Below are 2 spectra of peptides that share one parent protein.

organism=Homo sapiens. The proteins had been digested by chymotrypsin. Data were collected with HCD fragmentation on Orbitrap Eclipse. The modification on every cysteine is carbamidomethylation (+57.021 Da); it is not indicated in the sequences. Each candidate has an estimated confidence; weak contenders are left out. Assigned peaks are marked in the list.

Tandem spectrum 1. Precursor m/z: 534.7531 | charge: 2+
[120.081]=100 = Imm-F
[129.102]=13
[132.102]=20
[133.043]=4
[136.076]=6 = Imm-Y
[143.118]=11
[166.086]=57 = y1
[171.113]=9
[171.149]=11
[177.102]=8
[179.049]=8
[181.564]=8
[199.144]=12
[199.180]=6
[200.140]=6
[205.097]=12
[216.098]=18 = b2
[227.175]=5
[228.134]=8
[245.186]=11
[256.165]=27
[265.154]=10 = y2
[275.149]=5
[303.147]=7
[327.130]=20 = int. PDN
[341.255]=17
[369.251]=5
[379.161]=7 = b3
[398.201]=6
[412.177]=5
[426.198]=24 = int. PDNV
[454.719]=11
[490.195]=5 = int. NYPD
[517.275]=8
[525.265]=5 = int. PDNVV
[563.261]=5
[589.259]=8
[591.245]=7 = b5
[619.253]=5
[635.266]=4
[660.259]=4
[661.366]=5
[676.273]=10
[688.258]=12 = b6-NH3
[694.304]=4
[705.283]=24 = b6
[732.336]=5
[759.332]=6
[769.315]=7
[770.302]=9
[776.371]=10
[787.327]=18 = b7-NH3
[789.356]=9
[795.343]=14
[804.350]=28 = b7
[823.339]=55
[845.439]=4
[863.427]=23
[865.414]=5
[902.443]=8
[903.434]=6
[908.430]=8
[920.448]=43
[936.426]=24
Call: TNYPDNVVF
Confidence: 0.99

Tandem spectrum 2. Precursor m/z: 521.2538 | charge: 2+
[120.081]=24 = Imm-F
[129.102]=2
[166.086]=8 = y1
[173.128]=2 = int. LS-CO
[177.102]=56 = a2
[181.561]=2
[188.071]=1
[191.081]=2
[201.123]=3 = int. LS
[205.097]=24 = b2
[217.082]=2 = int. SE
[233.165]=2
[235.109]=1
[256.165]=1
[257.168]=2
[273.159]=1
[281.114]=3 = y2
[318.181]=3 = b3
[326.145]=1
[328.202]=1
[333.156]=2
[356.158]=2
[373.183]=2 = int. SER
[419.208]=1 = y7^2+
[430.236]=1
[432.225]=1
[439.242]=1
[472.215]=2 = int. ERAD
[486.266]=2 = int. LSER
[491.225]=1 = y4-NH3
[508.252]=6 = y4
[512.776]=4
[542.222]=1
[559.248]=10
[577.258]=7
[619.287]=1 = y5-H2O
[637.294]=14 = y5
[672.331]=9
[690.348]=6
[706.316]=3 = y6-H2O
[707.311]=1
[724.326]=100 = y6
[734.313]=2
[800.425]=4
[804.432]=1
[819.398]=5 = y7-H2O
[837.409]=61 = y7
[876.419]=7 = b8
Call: GFLSERADF
Confidence: 0.99

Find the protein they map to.
Pyruvate carboxylase, mitochondrial (PC, P11498).

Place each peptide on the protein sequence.
GFLSERADF (119-127), TNYPDNVVF (652-660).

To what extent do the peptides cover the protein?
18 of 1178 residues (2%).